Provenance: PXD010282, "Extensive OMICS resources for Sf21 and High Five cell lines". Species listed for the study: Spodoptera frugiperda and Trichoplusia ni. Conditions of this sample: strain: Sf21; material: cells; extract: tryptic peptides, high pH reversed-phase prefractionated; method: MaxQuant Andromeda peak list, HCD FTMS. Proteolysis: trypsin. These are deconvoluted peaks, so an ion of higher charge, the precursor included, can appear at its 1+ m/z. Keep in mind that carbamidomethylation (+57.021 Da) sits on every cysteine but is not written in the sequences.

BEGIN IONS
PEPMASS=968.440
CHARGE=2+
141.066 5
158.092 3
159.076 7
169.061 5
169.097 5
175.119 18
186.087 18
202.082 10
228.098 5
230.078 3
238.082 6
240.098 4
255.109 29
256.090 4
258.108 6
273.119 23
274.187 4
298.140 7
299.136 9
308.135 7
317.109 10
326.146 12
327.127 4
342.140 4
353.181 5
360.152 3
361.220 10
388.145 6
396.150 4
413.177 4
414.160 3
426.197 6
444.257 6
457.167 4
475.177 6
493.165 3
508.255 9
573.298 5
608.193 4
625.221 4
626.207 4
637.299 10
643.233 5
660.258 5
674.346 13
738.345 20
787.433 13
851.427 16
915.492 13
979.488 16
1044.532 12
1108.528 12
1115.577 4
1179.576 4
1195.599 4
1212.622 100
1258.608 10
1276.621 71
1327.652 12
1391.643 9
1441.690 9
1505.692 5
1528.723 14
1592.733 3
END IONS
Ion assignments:
* 175.12 = y1 +R
* 274.19 = y2 +V
* 361.22 = y3 +S
* 508.26 = y4 +M(ox)
* 637.30 = y5 +E
* 738.35 = y6 +T
* 851.43 = y7 +L
* 979.49 = y8 +Q
* 1108.53 = y9 +E
* 1179.58 = y10 +A
* 1276.62 = y11 +P
* 1391.64 = y12 +D
* 1505.69 = y13 +N
* 1592.73 = y14 +S
* 186.09 = b2 +AN
* 273.12 = b3 +S
* 660.26 = b7
* 444.26 = y4-CH4SO
* 573.30 = y5-CH4SO
* 674.35 = y6-CH4SO
* 787.43 = y7-CH4SO
* 915.49 = y8-CH4SO
* 1044.53 = y9-CH4SO
* 1115.58 = y10-CH4SO
* 1212.62 = y11-CH4SO
* 1258.61 = y11-H2O
* 1327.65 = y12-CH4SO
* 1441.69 = y13-CH4SO
* 1528.72 = y14-CH4SO
* 169.06 = b2-NH3
* 255.11 = b3-H2O
* 256.09 = b3-NH3
* 326.15 = b4-H2O
* 327.13 = b4-NH3
* 413.18 = b5-H2O
* 414.16 = b5-NH3
* 643.23 = b7-NH3
* 158.09 = a2
* 141.07 = SA-H2O internal
* 159.08 = SA internal
* 169.10 = PA internal
* 202.08 = NS internal
* 230.08 = ND internal
* 240.10 = EQ-H2O internal
* 258.11 = EQ internal
* 298.14 = PAE internal
* 317.11 = SND internal
* 360.15 = NSAS internal
* 388.15 = ASND internal
* 426.20 = PAEQ internal
Rank 1: ANSASNDPAEQLTEM(ox)SVR
Chance of being right: 99%
Calculated mass: 1934.8640 Da
Matched intensity: 90%
Cleavages seen: 16 of 17
Protein match: Protein tramtrack, alpha isoform-like isoform X3 (LOC118262667, A0A9R0DV33)
Position in protein: 354-371
Organism: Spodoptera frugiperda
Order not fixed by the main ion series: A1-N2